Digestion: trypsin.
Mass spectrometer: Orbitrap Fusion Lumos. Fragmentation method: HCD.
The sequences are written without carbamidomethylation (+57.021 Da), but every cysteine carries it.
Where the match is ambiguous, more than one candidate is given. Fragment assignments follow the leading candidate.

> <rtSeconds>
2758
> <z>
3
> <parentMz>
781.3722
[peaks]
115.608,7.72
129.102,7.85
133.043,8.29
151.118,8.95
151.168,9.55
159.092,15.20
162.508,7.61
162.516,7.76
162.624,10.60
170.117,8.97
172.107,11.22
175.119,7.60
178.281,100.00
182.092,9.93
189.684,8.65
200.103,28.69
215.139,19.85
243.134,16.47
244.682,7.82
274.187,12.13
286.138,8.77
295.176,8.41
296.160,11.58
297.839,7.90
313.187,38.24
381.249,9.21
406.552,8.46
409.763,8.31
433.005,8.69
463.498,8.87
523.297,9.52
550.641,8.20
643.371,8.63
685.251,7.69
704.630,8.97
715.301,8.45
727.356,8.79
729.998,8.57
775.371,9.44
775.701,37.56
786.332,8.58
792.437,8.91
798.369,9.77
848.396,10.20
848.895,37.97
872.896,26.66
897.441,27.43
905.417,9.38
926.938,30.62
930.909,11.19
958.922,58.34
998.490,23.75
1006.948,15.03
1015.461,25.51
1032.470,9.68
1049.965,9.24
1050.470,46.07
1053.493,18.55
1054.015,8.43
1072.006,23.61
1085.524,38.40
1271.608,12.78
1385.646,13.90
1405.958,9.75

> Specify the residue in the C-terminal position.
Arginine, R.

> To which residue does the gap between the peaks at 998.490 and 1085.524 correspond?
They sit 87.034 apart, and that matches serine (S) (residue mass 87.032).

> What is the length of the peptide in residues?
22 residues long.

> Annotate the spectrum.
175.119: y1; 523.297: y4; 897.441: y8; 998.490: y9; 1085.524: y10; 1271.608: y11; 1385.646: y12; 872.896: y16^2; 958.922: y18^2; 1015.461: y19^2; 1072.006: y20^2; 200.103: b2; 313.187: b3; 1006.948: y19-17^2; 182.092: b2-18; 295.176: b3-18; 296.160: b3-17; 1053.493: b11-18; 172.107: a2; 775.371: parent-18^3; 775.701: parent-17^3; 286.138: LGD internal; 159.092: imm W

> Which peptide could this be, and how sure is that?
1. QALLGDSGSQNWSTGTTDKYGR	99%

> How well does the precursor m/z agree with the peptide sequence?
theoretical_mz=781.3718; error=+0.6 ppm.